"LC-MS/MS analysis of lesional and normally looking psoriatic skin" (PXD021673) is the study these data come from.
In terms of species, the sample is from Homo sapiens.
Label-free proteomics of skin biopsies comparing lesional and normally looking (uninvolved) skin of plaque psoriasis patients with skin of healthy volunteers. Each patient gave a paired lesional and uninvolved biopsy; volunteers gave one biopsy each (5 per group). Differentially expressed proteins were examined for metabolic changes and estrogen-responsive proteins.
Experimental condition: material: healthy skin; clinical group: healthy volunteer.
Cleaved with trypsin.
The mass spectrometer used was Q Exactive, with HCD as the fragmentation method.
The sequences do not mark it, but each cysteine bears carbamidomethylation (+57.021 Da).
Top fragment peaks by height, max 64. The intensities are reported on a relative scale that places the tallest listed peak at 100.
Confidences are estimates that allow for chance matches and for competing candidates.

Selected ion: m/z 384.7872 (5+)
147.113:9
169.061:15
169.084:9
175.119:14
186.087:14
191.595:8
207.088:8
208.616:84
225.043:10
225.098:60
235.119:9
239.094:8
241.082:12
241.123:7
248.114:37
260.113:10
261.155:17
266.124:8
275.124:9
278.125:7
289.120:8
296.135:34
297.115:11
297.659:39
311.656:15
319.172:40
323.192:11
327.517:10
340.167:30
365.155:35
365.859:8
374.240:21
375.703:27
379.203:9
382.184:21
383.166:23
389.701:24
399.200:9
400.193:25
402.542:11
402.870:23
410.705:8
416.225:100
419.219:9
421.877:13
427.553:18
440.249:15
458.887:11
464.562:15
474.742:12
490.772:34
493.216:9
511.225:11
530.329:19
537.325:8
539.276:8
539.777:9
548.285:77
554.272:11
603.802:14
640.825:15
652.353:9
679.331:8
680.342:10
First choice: HSASQEGQDTIRGHPGSR (confidence 99%)
Modified residues: none
Formula: C76H122N30O29
Precursor mass error: +0.1 ppm
Explained intensity: 54%
Cleavages seen: 11 of 17
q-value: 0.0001
Protein match: Filaggrin (FLG, P20930)
Protein positions: 3748-3765
Measured neutral mass: 1918.900 Da
Order not fixed by the main ion series: H1-S2, G7-Q8, I11-H14, G16-S17
Matched peaks: y1 (175.119), internal GQ (186.087), b2-H2O (207.088), y4++ (208.616), b2 (225.098), internal HP (235.119), b3-H2O (278.125), b3 (296.135), y3 (319.172), y9+++ (327.517), b4-H2O (365.155), y10+++ (365.859), b4 (383.166), y4-NH3 (399.200), y4 (416.225), y12+++ (427.553), y8++ (440.249), y9++ (490.772), b5-H2O (493.216), b5 (511.225), y10-H2O++ (539.276), y10-NH3++ (539.777), y10++ (548.285), y11-NH3++ (603.802), y12++ (640.825)
Likely interfering peptide: AQREHGVLGGK/3 at m/z 384.55, with y1 (147.113), y3 (261.155), y4 (374.240), y6 (530.329), b6 (679.331)